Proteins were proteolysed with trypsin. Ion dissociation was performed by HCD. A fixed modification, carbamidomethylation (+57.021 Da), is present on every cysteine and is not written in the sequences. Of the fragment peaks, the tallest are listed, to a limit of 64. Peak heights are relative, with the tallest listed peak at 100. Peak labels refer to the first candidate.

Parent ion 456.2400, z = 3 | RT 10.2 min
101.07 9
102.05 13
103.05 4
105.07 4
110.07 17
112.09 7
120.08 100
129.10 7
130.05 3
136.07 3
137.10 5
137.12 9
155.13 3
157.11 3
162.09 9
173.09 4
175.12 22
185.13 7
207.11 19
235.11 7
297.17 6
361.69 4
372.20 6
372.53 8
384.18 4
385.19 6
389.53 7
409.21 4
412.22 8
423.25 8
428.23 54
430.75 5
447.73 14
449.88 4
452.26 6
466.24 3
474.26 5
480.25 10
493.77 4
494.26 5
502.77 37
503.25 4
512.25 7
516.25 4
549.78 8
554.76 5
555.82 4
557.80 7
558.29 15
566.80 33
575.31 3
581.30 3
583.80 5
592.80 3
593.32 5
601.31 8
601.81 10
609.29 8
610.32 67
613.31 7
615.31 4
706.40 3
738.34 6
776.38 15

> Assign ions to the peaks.
- 175.12: y1 +R
- 430.75: y7 2+
- 474.26: y8 2+ +S
- 502.77: y9 2+ +G
- 566.80: y10 2+ +Q
- 610.32: y11 2+ +S
- 235.11: b2 +FS
- 157.11: y1-H2O
- 593.32: y5-NH3
- 706.40: y6-NH3
- 493.77: y9-H2O 2+
- 494.26: y9-NH3 2+
- 557.80: y10-H2O 2+
- 558.29: y10-NH3 2+
- 601.31: y11-H2O 2+
- 601.81: y11-NH3 2+
- 207.11: a2
- 185.13: internal LA
- 409.21: internal SHLA
- 101.07: Imm-Q
- 110.07: Imm-H
- 112.09: Imm-R-NH3
- 120.08: Imm-F

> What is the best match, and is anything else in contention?
FSQGSHLAAHRR
Match probability: 99%

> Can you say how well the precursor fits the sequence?
Calc. m/z 456.2411, error -2.4 ppm.

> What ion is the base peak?
The peak at m/z 120.08 is Imm-F: the immonium ion of phenylalanine.